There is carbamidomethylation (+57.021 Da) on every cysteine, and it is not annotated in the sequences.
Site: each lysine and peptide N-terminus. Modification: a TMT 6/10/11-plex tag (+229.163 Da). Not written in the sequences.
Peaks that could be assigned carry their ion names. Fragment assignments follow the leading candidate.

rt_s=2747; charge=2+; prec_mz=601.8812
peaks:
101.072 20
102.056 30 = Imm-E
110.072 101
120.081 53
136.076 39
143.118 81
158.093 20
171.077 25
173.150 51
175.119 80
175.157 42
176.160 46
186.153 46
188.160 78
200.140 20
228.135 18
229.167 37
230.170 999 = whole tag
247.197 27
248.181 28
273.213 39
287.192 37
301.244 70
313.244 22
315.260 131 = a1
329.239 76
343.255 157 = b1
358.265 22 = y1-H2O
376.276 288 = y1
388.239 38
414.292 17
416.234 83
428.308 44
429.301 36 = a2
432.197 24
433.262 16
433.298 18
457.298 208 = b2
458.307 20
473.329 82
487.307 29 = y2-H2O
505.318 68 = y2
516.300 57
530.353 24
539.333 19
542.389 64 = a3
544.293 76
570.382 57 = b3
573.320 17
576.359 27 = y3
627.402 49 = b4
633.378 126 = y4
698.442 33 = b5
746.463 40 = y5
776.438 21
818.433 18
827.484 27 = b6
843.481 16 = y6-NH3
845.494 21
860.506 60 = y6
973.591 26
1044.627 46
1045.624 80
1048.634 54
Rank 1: LNIGAEK, 99%
Modifications: only the fixed ones; Elemental formula: C48[13C]8H97N11[15N]2O15; Theoretical neutral mass: 1201.7436 Da; Error: +3.5 ppm; Explained intensity: 57%; Bond coverage: 6 of 6; Source protein: Sphingosine 1-phosphate receptor 1 (S1pr1, O08530); Protein positions: 35-41

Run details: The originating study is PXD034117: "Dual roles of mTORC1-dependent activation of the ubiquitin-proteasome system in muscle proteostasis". The biological source of the sample is Mus musculus. The sample: material: skeletal muscle. Enzyme: trypsin. Tandem mass spectra were obtained on Q Exactive HF.